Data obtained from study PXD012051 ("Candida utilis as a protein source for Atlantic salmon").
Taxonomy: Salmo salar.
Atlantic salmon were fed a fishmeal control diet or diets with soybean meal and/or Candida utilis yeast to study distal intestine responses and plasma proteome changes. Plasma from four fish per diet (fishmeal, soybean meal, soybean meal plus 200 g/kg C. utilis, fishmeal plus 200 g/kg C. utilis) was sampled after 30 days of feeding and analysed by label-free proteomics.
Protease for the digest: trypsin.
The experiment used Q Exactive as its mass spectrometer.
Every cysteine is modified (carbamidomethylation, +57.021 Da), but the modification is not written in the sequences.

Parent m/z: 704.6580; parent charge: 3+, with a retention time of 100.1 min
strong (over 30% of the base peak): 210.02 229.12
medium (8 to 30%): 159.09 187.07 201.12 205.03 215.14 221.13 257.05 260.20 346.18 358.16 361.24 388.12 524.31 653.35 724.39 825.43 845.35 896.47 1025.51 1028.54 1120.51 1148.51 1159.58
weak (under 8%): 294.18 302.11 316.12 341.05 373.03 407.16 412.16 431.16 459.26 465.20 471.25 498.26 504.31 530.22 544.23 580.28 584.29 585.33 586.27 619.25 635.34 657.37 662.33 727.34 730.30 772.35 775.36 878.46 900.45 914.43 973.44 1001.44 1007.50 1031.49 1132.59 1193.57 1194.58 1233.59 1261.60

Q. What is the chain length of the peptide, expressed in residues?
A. Residues: 18.

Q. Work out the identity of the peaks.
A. 260.20 y2 | 361.24 y3 | 524.31 y4 | 653.35 y5 | 724.39 y6 | 825.43 y7 | 896.47 y8 | 1025.51 y9 | 229.12 b2 | 471.25 b4 | 586.27 b5 | 772.35 b6 | 635.34 y5-H2O | 878.46 y8-H2O | 1007.50 y9-H2O | 1193.57 y11-H2O | 201.12 a2 | 358.16 int LED | 431.16 int EDW | 465.20 int TAEY | 159.09 immonium W | 1194.58 y11-H2O isotope

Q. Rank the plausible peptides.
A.
* VELEDWEGEEATAEYTLK (confidence 99%)